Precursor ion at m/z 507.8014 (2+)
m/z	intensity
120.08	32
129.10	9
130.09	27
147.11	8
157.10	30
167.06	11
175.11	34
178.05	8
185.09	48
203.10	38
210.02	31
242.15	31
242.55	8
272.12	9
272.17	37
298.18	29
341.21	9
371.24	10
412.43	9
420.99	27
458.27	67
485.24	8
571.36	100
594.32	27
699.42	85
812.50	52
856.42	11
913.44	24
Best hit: TTLQLSVPR
Reliability: high, 99%
Calculated mass: 1013.5869 Da
Precursor mass error: +1.3 ppm
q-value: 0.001
Neutral mass: 1013.588 Da
Order taken from the database: P8-R9
Explained peaks: 175.11 [a2]; 185.09 [b2-18]; 203.10 [b2]; 242.15 [internal LQ]; 272.17 [y2]; 298.18 [b3-18]; 341.21 [y6-18(2+)]; 371.24 [y3]; 458.27 [y4]; 571.36 [y5]; 699.42 [y6]; 812.50 [y7]
Likely co-fragmented peptide: VGDFGFATAK/2 at m/z 506.76, with 147.11 [y1]; 157.10 [b2]; 272.12 [b3]; 594.32 [y6]; 856.42 [y8]; 913.44 [y9]

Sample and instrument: Sample details: organism: Medusavirus; material: purified virus particles; extract: whole virion proteins, tryptic digest; genome: AP018495. Protein digestion was performed with trypsin. The instrument in this experiment was Q Exactive Plus.